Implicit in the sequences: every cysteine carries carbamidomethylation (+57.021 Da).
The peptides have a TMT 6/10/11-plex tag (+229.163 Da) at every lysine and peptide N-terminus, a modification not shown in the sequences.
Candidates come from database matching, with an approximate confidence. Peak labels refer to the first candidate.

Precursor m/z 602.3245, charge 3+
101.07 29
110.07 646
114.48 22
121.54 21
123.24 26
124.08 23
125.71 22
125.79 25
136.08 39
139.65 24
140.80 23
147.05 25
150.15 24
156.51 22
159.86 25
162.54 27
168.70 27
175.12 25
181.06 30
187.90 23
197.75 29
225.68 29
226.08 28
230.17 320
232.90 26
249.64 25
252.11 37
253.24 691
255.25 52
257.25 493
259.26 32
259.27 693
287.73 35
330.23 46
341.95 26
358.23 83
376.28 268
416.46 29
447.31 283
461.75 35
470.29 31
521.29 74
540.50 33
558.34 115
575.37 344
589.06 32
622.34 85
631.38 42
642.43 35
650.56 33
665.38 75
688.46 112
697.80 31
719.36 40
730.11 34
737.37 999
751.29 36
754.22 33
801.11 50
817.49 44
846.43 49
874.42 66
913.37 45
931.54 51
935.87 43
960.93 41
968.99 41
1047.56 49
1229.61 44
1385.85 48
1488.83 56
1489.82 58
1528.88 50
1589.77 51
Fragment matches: 376.28 [y1], 447.31 [y2], 575.37 [y3], 688.46 [y4], 817.49 [y5], 931.54 [y6], 358.23 [b1], 521.29 [b2], 622.34 [b3], 737.37 [b4], 874.42 [b5], 558.34 [y3-NH3], 719.36 [b4-H2O], 330.23 [a1], 846.43 [a5], 252.11 [internal HN], 101.07 [Q immonium], 110.07 [H immonium], 136.08 [Y immonium], 230.17 [whole tag]
Possible peptides:
1. QYTDHNELQAK | confident
Elemental formula: C73[13C]8H127N19[15N]2O25 | Calculated monoisotopic mass: 1803.9521 Da | Cleavages seen: 10 of 10 | Taxon: Mytilus galloprovincialis | Neutral mass: 1803.952 Da | Order taken from the database: none

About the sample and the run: Species of origin: Mytilus galloprovincialis. Peptides were generated by digestion with trypsin. Analysis was carried out on LTQ Orbitrap Elite.